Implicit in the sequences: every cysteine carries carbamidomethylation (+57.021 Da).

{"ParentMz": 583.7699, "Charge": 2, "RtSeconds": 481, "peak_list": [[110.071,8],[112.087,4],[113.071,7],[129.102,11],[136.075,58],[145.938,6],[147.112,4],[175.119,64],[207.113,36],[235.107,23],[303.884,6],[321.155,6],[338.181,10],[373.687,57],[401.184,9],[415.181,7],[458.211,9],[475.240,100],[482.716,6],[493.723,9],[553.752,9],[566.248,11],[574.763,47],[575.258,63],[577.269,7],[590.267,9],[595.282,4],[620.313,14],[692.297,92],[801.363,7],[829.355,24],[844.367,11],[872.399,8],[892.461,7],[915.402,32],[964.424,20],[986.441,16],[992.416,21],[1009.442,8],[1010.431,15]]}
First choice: YAADRN(+0.98)HYR [99%]
Modifications: deamidation on N6; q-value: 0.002; Protein match: Y-box-binding protein 1 (YBX1, P67809); Organism: Homo sapiens; Neutral mass: 1165.525 Da
Ion assignments: y1 at 175.119 | y2 at 338.181 | y3 at 475.240 | y4 at 590.267 | y5(2+) at 373.687 | b2 at 235.107 | b5 at 577.269 | b6 at 692.297 | b7 at 829.355 | b7(2+) at 415.181 | b8 at 992.416 | y2-17 at 321.155 | y3-17 at 458.211 | y6-17 at 844.367 | y7-17 at 915.402 | y8-17 at 986.441 | y8-17(2+) at 493.723 | a2 at 207.113 | a7 at 801.363 | a8 at 964.424 | p-18(2+) at 574.763 | p-17(2+) at 575.258 | imm H at 110.071 | imm R-17 at 112.087 | imm Y at 136.075

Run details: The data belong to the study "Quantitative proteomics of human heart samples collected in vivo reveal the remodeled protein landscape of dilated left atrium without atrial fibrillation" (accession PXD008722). The sample was obtained from Homo sapiens. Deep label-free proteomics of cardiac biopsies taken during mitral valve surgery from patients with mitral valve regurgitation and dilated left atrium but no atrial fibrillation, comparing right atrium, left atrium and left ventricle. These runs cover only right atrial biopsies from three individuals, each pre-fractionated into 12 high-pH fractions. The sample: material: right atrium biopsy; clinical group: mitral valve regurgitation; fraction: 12. Digest: trypsin. Instrument: Q Exactive (fragmentation by HCD).